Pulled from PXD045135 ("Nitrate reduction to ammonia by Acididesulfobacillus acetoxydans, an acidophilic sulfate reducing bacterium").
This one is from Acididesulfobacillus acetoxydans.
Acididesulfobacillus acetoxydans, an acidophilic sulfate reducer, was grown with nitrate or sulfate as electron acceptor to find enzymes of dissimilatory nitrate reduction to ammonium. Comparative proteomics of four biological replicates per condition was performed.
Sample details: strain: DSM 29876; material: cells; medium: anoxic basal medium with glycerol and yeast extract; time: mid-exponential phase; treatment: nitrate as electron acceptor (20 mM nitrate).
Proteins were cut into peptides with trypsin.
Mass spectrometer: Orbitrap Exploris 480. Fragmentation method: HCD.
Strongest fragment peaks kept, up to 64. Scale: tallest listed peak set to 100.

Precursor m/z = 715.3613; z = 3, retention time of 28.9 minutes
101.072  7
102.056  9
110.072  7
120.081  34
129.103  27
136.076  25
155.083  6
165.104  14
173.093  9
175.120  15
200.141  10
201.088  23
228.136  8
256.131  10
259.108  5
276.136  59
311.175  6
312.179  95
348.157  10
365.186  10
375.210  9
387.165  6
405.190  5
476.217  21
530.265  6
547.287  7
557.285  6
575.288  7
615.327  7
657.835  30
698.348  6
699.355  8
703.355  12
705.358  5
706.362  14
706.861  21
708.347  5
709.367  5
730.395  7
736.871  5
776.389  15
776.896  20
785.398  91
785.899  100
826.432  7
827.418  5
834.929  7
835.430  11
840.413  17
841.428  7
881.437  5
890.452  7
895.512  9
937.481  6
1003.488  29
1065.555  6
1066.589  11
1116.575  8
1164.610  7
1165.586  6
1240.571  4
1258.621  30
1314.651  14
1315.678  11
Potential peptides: {"AEFQVPGTPTLYHYIDHR": 0.99}
Molecular formula: C99H142N26O28 | Calculated mass: 2143.0487 Da | Intensity explained: 75% | Backbone bonds with an ion: 12 of 17 | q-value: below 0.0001 | From protein: Thioredoxin (DEACI_1614, A0A8S0WXH1) | Protein's organism: Acididesulfobacillus acetoxydans | Precursor neutral mass: 2143.062 Da | Order taken from the database: A1-E2, G7-T8, P9-T10, Y14-D16
Fragment annotation:
175.120: y1
312.179: y2
703.355: y5
840.413: y6
1003.488: y7
1116.575: y8
1314.651: y10
657.835: y10(2+)
736.871: y12(2+)
785.398: y13(2+)
834.929: y14(2+)
201.088: b2
348.157: b3
476.217: b4
575.288: b5
699.355: y11-H2O(2+)
776.389: y13-H2O(2+)
776.896: y13-NH3(2+)
826.432: y14-NH3(2+)
890.452: y15-NH3(2+)
557.285: b5-H2O
173.093: a2
547.287: a5
709.367: parent-H2O(3+)
155.083: int(PG)
200.141: int(QV-CO)
228.136: int(QV)
256.131: int(PGT)
276.136: int(FQ)
101.072: imm(Q)
102.056: imm(E)
110.072: imm(H)
120.081: imm(F)
136.076: imm(Y)
785.899: y13(2+) isotope
835.430: y14(2+) isotope